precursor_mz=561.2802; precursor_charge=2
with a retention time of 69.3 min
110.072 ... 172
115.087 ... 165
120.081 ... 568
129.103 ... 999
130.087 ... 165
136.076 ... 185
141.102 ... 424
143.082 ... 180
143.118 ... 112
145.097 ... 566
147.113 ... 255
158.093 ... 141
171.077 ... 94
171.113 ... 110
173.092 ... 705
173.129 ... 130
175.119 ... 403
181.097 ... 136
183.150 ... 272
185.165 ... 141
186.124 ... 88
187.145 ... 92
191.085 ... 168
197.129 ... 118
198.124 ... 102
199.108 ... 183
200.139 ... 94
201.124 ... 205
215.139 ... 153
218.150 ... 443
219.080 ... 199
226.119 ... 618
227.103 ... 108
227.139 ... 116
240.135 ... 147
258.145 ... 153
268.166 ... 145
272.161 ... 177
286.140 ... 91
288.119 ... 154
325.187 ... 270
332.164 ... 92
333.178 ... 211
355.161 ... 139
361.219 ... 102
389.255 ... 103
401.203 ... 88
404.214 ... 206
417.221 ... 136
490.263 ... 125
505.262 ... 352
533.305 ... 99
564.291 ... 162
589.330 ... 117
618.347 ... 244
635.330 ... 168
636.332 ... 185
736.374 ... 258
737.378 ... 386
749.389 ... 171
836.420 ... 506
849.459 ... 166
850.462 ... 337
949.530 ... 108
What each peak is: 129.10 is y1-H2O+, 130.09 is y1-NH3+, 147.11 is y1+, 200.14 is y2-H2O+, 201.12 is y2-NH3+, 218.15 is y2+, 258.15 is a3+, 286.14 is b3+, 288.12 is TAD internal, 332.16 is ISM internal, 333.18 is y3+, 355.16 is b4-H2O+, 401.20 is LTAD internal, 404.21 is y4+, 505.26 is y5+, 618.35 is y6+, 749.39 is y7+, 836.42 is y8+
Sequences that fit:
1. DGISMLTADAK | almost certain, 99%
Precursor mass error: +2.2 ppm; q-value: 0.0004; Organism: Mus musculus; Observed mass: 1120.546 Da; Stretches of unproven order: D1-I3

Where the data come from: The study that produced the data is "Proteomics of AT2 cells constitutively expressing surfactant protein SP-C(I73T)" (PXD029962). Species sampled: Mus musculus. Digest: trypsin. Which instrument and fragmentation? Q Exactive HF and HCD.